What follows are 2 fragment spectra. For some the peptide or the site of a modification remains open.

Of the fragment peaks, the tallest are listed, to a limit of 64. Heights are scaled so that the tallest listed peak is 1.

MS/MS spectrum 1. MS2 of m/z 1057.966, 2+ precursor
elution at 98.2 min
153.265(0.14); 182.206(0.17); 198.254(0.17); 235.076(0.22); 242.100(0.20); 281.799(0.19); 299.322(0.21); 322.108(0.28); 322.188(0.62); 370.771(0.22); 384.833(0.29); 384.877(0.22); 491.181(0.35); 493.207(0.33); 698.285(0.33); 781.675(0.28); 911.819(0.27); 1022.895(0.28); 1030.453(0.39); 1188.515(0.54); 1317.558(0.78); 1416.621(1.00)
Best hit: SM[Oxidation]SYNVVEGTDVDTYDFR via the M+1 peak
Reliability: 90%
Monoisotopic mass: 2112.8946 Da
Explained intensity: 56%
Neutral mass: 2113.917 Da (M+1 peak)
Fragment assignments: 322.188: y(2) +FR; 1030.453: y(8); 1188.515: y(10) +GT; 1317.558: y(11) +E; 1416.621: y(12) +V; 235.076: b(2) +SM[Oxidation]; 322.108: b(3) +S; 698.285: b(6) +YNV

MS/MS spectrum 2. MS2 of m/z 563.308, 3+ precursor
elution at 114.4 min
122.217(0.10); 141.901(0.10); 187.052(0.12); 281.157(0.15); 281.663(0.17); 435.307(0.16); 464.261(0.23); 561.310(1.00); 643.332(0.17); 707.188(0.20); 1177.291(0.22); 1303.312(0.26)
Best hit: IAESEIIEQLPAAFR via the M+1 peak
Reliability: 60%
Neutral mass: 1686.902 Da (M+1 peak)
Fragment assignments: 464.261: y(4); 561.310: y(5) +P; 281.157: y(5) 2+; 643.332: b(6)

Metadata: The sample was digested using trypsin. For these measurements the instrument was Q Exactive and fragmentation was done by HCD.